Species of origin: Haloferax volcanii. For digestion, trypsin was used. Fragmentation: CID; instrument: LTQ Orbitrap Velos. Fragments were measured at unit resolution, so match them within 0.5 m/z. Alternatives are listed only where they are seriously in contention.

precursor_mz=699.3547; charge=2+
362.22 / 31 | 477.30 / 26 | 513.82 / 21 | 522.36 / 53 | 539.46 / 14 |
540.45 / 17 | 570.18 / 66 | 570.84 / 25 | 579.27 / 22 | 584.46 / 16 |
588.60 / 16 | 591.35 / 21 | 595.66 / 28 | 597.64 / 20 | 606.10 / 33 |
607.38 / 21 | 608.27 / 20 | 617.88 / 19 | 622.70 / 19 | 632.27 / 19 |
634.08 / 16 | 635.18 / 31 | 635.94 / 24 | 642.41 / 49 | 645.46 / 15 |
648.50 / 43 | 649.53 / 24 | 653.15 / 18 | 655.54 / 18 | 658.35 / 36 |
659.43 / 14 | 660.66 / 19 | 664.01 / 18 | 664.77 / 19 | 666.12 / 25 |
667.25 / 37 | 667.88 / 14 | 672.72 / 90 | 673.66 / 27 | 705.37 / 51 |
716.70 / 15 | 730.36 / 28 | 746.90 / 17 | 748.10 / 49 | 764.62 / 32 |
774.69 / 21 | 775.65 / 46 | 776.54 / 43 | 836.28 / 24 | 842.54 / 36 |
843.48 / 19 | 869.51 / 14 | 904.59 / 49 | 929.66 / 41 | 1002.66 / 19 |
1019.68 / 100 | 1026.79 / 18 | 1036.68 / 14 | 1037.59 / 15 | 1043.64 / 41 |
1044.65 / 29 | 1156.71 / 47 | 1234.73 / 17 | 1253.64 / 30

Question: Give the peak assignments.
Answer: [(362.22, "y3"), (477.30, "y4"), (606.10, "y5"), (705.37, "y6"), (842.54, "y7"), (929.66, "y8"), (1043.64, "y9"), (522.36, "y9²⁺"), (1156.71, "y10"), (1036.68, "b9"), (539.46, "b5-NH3"), (774.69, "b7-H2O"), (1234.73, "b11-NH3"), (843.48, "y7 isotope"), (1044.65, "y9 isotope")]

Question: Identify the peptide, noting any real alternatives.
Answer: QLINSHVEDNTK (0.99)